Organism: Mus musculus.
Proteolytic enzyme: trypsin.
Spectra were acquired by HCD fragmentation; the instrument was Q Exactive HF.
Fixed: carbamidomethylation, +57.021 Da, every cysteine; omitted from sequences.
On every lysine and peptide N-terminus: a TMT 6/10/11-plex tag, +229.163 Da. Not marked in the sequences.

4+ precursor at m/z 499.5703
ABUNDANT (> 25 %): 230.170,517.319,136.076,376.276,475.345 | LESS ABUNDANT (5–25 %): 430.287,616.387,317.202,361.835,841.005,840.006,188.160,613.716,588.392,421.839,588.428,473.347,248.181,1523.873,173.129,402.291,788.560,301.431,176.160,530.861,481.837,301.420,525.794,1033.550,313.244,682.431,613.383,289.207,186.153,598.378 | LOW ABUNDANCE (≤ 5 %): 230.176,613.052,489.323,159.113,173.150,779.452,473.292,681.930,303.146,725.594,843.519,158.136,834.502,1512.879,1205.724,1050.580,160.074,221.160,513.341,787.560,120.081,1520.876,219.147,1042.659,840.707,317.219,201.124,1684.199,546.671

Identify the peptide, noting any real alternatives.
1. SISVYRDKLVK [high, 99%]

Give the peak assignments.
376.276 y1 +K; 475.345 y2 +V; 588.428 y3 +L; 473.347 y4^2+ +K; 530.861 y5^2+ +D; 317.202 b1 +S; 430.287 b2 +I; 517.319 b3 +S; 616.387 b4 +V; 779.452 b5 +Y; 1050.580 b7 +RD; 525.794 b7^2+; 681.930 y7-NH3^2+; 598.378 b4-H2O; 1033.550 b7-NH3; 289.207 a1; 402.291 a2; 489.323 a3; 588.392 a4; 173.129 int(IS-CO); 201.124 int(IS); 473.292 int(DK); 136.076 imm. Y; 230.170 intact tag

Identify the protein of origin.
Thy-1 membrane glycoprotein (Thy1, P01831), residues 120 to 130.

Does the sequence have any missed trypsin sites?
Yes; the enzyme missed 2, after R6 and K8.